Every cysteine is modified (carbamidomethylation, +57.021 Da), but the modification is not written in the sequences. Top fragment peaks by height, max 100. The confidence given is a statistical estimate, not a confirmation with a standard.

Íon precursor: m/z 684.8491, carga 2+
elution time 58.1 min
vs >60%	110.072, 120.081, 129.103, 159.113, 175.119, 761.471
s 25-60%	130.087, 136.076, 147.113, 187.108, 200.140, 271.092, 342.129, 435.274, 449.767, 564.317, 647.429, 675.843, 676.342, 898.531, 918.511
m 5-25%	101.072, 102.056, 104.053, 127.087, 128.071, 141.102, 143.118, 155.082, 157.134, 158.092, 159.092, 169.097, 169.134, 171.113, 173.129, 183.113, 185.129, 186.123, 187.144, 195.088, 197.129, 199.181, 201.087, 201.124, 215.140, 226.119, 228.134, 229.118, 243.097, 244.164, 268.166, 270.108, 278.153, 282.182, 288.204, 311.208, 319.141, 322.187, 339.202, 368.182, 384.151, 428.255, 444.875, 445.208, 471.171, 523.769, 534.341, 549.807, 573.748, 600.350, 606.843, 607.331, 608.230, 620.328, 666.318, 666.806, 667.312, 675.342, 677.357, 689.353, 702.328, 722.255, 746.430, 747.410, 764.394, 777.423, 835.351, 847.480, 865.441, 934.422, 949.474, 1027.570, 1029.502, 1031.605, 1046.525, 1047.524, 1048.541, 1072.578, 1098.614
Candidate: (+26.02)-EDAEHNLVLFR - 0.85
Modified residues: an acetaldehyde adduct on the N-terminus
Share of listed intensity explained: 39%
Cleavages seen: 10 of 10
Measured neutral mass: 1367.684 Da
Annotated peaks: Imm-E (102.056), Imm-H (110.072), Imm-F (120.081), a1 (128.071), y1-NH3 (158.092), y1 (175.119), a2 (243.097), b2 (271.092), y2 (322.187), b3 (342.129), y3 (435.274), y7²⁺ (449.767), b4 (471.171), y4 (534.341), y9²⁺ (549.807), y10²⁺ (607.331), b5 (608.230), y5 (647.429), prec-H2O²⁺ (675.843), prec-NH3²⁺ (676.342), y6 (761.471), b7 (835.351), y7 (898.531), b8 (934.422), y8 (1027.570), b9-H2O (1029.502), b9 (1047.524), y9 (1098.614)

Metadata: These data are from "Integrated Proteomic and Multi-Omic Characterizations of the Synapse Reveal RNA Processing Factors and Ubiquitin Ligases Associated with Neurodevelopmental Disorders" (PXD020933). Species in the dataset: Homo sapiens and Mus musculus. Recorded for this sample: strain: hiPSC-derived induced neurons; material: induced neurons; time: 3 weeks; extract: postsynaptic density fraction. The peptides result from digestion with trypsin. Spectra were acquired by HCD fragmentation; the instrument was Q Exactive.